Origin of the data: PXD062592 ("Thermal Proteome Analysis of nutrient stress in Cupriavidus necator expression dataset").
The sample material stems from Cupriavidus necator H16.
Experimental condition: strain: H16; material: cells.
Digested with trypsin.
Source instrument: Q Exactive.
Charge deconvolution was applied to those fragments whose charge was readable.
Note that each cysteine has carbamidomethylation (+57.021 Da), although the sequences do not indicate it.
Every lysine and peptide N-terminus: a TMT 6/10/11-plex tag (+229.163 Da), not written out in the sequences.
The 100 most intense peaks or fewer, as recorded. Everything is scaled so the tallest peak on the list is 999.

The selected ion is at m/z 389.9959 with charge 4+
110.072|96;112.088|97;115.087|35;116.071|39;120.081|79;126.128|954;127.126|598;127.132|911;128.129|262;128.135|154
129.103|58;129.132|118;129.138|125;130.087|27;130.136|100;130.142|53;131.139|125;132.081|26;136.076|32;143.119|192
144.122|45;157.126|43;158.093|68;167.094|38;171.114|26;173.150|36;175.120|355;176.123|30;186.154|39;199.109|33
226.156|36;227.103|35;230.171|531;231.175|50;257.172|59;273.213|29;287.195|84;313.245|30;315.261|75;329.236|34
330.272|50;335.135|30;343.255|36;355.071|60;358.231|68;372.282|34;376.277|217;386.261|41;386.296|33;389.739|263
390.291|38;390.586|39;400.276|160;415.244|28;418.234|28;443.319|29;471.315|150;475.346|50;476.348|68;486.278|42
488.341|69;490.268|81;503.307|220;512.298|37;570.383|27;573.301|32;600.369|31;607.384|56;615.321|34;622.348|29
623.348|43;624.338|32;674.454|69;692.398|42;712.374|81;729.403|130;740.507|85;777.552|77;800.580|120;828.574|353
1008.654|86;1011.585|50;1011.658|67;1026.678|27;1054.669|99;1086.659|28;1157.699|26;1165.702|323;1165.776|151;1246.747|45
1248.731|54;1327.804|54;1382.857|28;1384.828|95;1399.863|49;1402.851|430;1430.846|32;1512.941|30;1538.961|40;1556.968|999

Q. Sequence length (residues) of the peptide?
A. It contains 10 residues.

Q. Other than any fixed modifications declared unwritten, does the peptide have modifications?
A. No, none.

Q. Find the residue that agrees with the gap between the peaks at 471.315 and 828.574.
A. It works out to 357.259, which fits lysine (K) with a TMT 6/10/11-plex tag (residue mass 357.258).

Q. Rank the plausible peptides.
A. GLAKPEATRR
Probability: 99%

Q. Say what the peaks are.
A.
y1: 175.120
y4: 503.307
y6: 729.403
y7: 1086.659
y8: 1157.699
b1: 287.195
b2: 400.276
b3: 471.315
b4: 828.574
b6: 1054.669
b9: 1382.857
y1-NH3: 158.093
y3-NH3: 415.244
y4-NH3: 486.278
y5-NH3: 615.321
y6-NH3: 712.374
a2: 372.282
a3: 443.319
a4: 800.580
a6: 1026.678
precursor: 1556.968
immonium R-NH3: 112.088
intact tag: 230.171
reporter ion: 126.128
reporter ion: 127.126
reporter ion: 127.132
reporter ion: 128.129
reporter ion: 128.135
reporter ion: 129.132
reporter ion: 129.138
reporter ion: 130.136
reporter ion: 130.142
reporter ion: 131.139
y1 iso1: 176.123
intact tag iso1: 231.175